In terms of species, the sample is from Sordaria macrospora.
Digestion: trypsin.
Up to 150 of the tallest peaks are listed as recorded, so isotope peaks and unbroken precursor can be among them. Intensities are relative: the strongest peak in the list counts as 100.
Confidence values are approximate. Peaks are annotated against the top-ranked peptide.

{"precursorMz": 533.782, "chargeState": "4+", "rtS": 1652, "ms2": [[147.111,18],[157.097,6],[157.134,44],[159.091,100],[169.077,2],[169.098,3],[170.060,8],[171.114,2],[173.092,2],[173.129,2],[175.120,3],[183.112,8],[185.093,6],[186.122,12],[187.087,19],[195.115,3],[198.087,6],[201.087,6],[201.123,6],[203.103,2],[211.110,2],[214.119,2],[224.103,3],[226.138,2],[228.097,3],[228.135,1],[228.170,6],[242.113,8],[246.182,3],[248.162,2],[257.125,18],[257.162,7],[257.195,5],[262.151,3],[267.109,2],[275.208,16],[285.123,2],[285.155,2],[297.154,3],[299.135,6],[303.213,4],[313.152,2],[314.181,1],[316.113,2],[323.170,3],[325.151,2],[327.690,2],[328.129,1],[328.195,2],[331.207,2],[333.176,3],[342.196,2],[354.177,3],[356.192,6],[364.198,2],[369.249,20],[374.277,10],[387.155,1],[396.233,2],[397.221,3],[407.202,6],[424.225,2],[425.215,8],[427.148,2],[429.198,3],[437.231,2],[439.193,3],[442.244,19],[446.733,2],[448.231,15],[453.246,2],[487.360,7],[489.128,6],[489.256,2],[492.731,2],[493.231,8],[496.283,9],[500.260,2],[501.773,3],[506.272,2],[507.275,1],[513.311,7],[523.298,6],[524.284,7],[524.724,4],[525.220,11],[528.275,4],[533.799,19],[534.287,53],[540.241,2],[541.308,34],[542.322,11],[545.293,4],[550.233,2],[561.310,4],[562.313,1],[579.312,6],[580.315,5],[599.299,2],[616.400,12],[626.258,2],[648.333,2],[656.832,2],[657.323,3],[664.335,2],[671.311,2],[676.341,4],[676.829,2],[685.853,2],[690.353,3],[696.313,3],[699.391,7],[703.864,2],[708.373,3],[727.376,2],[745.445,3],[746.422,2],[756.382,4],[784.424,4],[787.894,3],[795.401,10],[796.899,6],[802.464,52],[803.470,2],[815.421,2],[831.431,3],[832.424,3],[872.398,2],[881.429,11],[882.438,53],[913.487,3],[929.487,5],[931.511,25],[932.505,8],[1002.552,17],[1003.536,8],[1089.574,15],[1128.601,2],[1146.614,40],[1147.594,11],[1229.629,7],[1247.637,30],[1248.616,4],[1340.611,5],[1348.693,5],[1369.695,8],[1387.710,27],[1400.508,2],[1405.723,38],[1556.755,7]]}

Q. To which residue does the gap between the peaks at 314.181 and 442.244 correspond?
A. It works out to 128.063, which fits glutamine (Q) (residue mass 128.059).

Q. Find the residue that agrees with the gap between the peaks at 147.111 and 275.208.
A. The distance between the peaks is 128.097, which fits the residue mass of lysine (K), 128.095.

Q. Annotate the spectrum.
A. 147.111: y_1, 159.091: immonium W, 169.098: b_2-17, 173.092: int. AE-28, 185.093: int. TT-18, 186.122: b_2, 201.087: int. AE, 203.103: int. TT, 228.135: int. QV, 228.170: int. VK, 257.125: int. GAQ, 257.162: int. KGA, 257.195: y_2-18, 262.151: b_6-18^2, 275.208: y_2, 297.154: b_4-17, 314.181: b_4, 316.113: int. EGE, 356.192: int. GAQV, 364.198: b_7^2, 374.277: y_3, 424.225: b_5-18, 425.215: b_5-17, 429.198: int. GEEL, 442.244: b_5, 487.360: y_4, 501.773: y_9^2, 513.311: a_6, 523.298: b_6-18, 524.284: b_6-17, 541.308: b_6, 545.293: y_10^2, 616.400: y_5, 699.391: a_7, 727.376: b_7, 745.445: y_6, 784.424: b_8, 787.894: y_15-17^2, 802.464: y_7, 803.470: y_7 isotope, 913.487: y_8-18, 931.511: y_8, 1002.552: y_9, 1089.574: y_10, 1128.601: y_11-18, 1146.614: y_11, 1229.629: y_12-18, 1247.637: y_12, 1348.693: y_13, 1387.710: y_14-18, 1405.723: y_14

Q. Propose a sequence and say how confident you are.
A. GKGAQVWGTTGSAEGEELVKK
Reliability: confident

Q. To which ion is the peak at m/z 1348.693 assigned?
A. The identity of the m/z 1348.693 peak is y_13: the last 13 residues (TTGSAEGEELVKK), charge 1+.